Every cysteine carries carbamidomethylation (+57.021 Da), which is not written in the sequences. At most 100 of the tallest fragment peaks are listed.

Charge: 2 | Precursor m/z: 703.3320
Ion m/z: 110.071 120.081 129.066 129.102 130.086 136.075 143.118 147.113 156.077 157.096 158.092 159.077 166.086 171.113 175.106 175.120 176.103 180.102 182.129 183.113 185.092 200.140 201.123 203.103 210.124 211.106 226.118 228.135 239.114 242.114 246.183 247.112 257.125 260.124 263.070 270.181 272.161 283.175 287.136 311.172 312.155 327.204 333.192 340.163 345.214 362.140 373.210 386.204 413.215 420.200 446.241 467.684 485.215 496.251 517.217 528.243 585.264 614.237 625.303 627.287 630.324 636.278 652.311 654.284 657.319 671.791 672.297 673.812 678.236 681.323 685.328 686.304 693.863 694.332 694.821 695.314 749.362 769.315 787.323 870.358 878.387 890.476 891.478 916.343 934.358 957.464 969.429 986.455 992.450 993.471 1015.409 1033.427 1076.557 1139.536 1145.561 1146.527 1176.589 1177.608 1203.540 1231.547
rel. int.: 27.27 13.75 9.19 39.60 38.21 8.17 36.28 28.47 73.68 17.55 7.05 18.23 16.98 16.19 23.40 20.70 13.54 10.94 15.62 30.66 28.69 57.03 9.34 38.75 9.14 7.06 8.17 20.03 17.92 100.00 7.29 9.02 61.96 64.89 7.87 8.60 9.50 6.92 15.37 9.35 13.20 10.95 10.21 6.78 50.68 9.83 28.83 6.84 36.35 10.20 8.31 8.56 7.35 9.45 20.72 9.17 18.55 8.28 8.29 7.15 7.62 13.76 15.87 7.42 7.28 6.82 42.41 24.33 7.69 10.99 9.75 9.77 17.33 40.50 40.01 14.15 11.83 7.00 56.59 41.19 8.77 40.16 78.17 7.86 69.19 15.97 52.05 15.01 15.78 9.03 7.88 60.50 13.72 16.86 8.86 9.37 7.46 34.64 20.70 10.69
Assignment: [Acetyl]-NTRNEISEMNR
Conf.: 25%
Other possibilities: another sequence or form - 75%
Neutral mass: 1404.649 Da
Fragment matches:
a(1)	129.066
y(1)-NH3	158.092
y(1)	175.120
y(3)	420.200
b(8)-NH3^2	485.215
y(10)^2	625.303
y(5)	636.278
precursor-H2O^2	694.332
precursor-NH3^2	694.821
y(6)	749.362
b(8)-NH3	969.429
b(8)	986.455
y(8)	992.450
a(10)	1203.540
b(10)	1231.547

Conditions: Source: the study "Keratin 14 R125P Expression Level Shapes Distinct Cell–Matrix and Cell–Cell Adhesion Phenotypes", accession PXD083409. This one is from Homo sapiens. Sample conditions: material: integrin adhesion complexes from keratinocytes; time: 72 h culture; extract: DTBP-crosslinked integrin adhesion complex isolation, in-gel trypsin digestion. The digesting enzyme was trypsin. Instrument for these spectra: Q Exactive HF.